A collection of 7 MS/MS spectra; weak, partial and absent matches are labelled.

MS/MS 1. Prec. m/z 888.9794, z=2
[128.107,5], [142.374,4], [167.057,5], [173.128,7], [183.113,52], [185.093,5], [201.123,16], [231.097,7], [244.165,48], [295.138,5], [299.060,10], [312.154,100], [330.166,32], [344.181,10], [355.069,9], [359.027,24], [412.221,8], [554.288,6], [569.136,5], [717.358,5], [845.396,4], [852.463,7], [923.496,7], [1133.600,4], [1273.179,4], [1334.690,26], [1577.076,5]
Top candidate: VTELPSQVAAYQFVPK
Confidence: 90%
Alternative assignments: none close
Error: -0.9 ppm | Residues the ladder does not order: V1-T2, L4-V8, A10-V14, P15-K16
Peak assignments:
244.165  y2 +PK
852.463  y7
923.496  y8 +A
201.123  b2 +VT
330.166  b3 +E
1133.600  y10-NH3
183.113  b2-H2O
312.154  b3-H2O
173.128  a2
185.093  int PS
231.097  int TE
344.181  int TEL
412.221  int PSQV

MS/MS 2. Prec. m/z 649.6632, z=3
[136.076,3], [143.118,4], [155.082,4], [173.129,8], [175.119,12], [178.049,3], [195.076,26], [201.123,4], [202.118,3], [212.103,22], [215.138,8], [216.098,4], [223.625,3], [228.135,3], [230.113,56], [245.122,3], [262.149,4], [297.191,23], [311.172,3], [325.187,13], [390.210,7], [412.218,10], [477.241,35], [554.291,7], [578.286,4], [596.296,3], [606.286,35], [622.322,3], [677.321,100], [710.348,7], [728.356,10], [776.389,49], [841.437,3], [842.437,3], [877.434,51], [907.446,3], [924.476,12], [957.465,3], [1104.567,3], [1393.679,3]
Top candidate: TQPGGISTTNLTVAESQSR
Confidence: 99%
Alternative assignments: none close
Error: -1.4 ppm | Residues the ladder does not order: T1-Q2, P3-I6, S7-T9
Peak assignments:
175.119  y1 +R
262.149  y2 +S
390.210  y3 +Q
477.241  y4 +S
606.286  y5 +E
677.321  y6 +A
776.389  y7 +V
877.434  y8 +T
1104.567  y10 +NL
1393.679  y13 +STT
230.113  b2 +TQ
554.291  b6
957.465  b10
245.122  y2-NH3
212.103  b2-H2O
202.118  a2
155.082  int PG
173.129  int IS-CO
201.123  int IS
215.138  int LT
216.098  int TN
228.135  int NL
325.187  int PGGI
412.218  int PGGIS

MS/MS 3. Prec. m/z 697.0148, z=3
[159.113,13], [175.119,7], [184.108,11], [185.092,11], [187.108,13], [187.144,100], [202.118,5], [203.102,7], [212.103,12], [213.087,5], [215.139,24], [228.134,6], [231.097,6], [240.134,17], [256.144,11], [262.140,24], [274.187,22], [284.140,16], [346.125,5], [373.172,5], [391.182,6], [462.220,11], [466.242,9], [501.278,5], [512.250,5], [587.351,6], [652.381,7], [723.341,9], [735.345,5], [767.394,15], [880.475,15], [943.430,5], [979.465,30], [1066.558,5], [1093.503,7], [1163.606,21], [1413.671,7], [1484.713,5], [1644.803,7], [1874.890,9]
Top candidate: TLTEDEIDERLQAIAEKD
Confidence: 90%
Alternative assignments: none close
Error: +0.1 ppm | Residues the ladder does not order: T1-L2, T3-E4, D5-I14, K17-D18
Peak assignments:
262.140  y2 +KD
391.182  y3 +E
462.220  y4 +A
1644.803  y14
1874.890  y16 +TE
215.139  b2 +TL
373.172  y3-H2O
187.144  a2
346.125  int TED

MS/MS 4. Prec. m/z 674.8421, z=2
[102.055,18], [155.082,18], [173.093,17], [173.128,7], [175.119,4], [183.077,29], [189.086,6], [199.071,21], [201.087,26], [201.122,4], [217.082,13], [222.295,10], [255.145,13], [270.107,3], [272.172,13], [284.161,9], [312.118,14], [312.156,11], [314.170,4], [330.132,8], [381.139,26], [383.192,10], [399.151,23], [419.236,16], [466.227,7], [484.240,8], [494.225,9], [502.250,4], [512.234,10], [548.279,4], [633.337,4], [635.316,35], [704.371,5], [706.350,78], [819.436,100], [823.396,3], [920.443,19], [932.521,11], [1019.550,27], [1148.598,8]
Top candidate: EAESIIASEFPR
Confidence: 99%
Alternative assignments: none close
Error: +1.9 ppm | Residues the ladder does not order: E1-A2
Peak assignments:
175.119  y1 +R
272.172  y2 +P
419.236  y3 +F
548.279  y4 +E
635.316  y5 +S
706.350  y6 +A
819.436  y7 +I
932.521  y8 +I
1019.550  y9 +S
1148.598  y10 +E
201.087  b2 +EA
330.132  b3 +E
255.145  y2-NH3
183.077  b2-H2O
312.118  b3-H2O
399.151  b4-H2O
512.234  b5-H2O
102.055  a1
173.093  a2
173.128  int SI-CO
189.086  int ES-CO
199.071  int ES-H2O
201.122  int SI
217.082  int ES

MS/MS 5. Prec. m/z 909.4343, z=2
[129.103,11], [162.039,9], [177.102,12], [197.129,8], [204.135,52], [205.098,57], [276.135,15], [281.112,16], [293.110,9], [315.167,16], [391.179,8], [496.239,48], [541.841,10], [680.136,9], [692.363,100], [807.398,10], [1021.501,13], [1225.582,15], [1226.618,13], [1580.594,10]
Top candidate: FGASTEGFITDPVYEGK
Confidence: 90%
Alternative assignments: none close
Error: +1.2 ppm | Residues the ladder does not order: F1-G2, S4-T10, P12-V13, Y14-E15, G16-K17
Peak assignments:
204.135  y2 +GK
496.239  y4 +YE
692.363  y6 +PV
807.398  y7 +D
205.098  b2 +FG
276.135  b3 +A
129.103  y1-H2O
315.167  y3-H2O
177.102  a2
197.129  int PV

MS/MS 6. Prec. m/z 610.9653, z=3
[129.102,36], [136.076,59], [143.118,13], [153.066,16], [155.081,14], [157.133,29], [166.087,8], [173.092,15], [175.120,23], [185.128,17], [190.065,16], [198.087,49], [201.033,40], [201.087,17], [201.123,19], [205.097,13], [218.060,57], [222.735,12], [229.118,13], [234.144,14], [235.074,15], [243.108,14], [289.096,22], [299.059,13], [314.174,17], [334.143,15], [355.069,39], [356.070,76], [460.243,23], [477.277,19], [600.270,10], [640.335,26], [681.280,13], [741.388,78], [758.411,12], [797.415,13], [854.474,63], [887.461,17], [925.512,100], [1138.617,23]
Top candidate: GC(cam)AEFGANVAITYSSRK
Confidence: 99%
Alternative assignments: none close
Error: +0.6 ppm | Residues the ladder does not order: G1-C2, E4-A7, N8-V9, S14-K17
Peak assignments:
477.277  y4
640.335  y5 +Y
741.388  y6 +T
854.474  y7 +I
925.512  y8 +A
1138.617  y10 +NV
218.060  b2 +GC(cam)
289.096  b3 +A
129.102  y1-H2O
190.065  a2
157.133  int AI-CO
173.092  int AE-CO
185.128  int AI
201.087  int AE
205.097  int FG
243.108  int GAN
136.076  imm(Y)

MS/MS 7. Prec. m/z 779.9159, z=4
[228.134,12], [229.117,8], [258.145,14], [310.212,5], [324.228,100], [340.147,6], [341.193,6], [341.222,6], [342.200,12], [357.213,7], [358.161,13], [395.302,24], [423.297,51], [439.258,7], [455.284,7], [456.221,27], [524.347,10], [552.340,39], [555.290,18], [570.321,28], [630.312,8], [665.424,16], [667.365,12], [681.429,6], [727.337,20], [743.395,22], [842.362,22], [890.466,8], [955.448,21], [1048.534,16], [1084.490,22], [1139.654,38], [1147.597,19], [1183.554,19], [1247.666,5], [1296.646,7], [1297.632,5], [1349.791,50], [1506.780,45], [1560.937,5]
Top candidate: NLIEDIGDEGITADTPIPIPNVNEAVLRK
Confidence: 60%
Alternative assignments: none of these 40%
Peak assignments:
1139.654  y10
1349.791  y12 +PI
228.134  b2 +NL
341.222  b3 +I

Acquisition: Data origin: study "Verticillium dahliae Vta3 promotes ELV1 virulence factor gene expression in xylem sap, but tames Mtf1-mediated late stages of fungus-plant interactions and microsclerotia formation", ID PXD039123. Sample from Verticillium dahliae JR2. Enzyme: trypsin. These spectra were measured on Q Exactive HF. Fragments with a clear isotope pattern were recalculated as singly charged ions.